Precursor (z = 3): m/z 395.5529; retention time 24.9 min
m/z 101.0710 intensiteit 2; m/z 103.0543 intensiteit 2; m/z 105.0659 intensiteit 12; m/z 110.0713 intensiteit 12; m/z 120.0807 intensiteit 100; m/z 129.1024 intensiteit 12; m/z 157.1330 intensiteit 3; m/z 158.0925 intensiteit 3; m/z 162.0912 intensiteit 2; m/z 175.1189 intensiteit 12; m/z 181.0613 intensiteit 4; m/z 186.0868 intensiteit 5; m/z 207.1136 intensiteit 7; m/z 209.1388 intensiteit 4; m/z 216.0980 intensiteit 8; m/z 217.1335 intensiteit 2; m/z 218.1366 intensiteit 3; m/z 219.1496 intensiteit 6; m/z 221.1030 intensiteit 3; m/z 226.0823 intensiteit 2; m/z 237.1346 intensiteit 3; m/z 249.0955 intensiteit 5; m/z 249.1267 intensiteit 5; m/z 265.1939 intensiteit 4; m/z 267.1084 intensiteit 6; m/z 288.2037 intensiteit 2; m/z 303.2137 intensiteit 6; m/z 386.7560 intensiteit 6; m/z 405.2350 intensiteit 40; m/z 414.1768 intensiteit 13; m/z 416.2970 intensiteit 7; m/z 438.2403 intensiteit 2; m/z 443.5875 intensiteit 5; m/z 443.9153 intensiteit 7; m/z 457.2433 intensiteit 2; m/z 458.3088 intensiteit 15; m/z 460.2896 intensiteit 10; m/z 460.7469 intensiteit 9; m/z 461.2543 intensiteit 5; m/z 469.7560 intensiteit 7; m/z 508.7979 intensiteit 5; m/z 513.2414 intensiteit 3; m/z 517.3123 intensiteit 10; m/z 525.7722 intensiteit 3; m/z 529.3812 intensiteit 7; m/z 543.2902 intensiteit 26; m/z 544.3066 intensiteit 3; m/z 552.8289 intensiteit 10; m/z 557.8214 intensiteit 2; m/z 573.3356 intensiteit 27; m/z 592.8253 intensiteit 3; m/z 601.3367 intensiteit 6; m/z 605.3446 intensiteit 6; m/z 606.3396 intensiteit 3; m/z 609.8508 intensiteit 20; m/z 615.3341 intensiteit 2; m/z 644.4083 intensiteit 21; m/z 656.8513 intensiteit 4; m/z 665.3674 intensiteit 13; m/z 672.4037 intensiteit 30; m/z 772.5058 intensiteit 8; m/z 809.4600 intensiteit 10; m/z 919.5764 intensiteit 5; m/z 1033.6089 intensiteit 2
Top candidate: VFEHVDGILR (secure)
Precursor error: +1.6 ppm
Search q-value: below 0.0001
Protein match: tRNA-2-methylthio-N(6)-dimethylallyladenosine synthase (miaB, B2UQE7)
Residues: 109-118
Identified fragments: 110.0713 = H immonium; 120.0807 = F immonium; 158.0925 = y1-NH3; 175.1189 = y1; 209.1388 = internal-HV-CO; 219.1496 = a2; 237.1346 = internal-HV; 267.1084 = internal-EH; 288.2037 = y2; 405.2350 = y7++; 414.1768 = internal-FEH; 458.3088 = y4; 460.7469 = y8-H2O++; 469.7560 = y8++; 513.2414 = b4; 543.2902 = y9++; 573.3356 = y5; 592.8253 = p++; 672.4037 = y6; 809.4600 = y7
Likely co-fragmented peptide: FSQNANFKDLLKR [z=4] - 303.2137 = y2; 416.2970 = y3; 529.3812 = y4; 644.4083 = y5; 772.5058 = y6; 919.5764 = y7; 1033.6089 = y8

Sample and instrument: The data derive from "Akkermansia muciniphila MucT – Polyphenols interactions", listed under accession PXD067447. Sample from Akkermansia muciniphila ATCC BAA-835. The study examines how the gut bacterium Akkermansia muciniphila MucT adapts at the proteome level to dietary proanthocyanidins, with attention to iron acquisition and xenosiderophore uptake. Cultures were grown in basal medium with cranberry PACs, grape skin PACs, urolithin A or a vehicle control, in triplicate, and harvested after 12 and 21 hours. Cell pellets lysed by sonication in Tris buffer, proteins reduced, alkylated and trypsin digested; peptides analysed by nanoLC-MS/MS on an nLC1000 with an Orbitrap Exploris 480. The sample: strain: MucT (ATCC BAA-835); material: cells; medium: basal medium; treatment: vehicle control; time: 21 h. Proteins were subjected to digestion with trypsin. The instrument was Orbitrap Exploris 480, and the fragmentation method was HCD.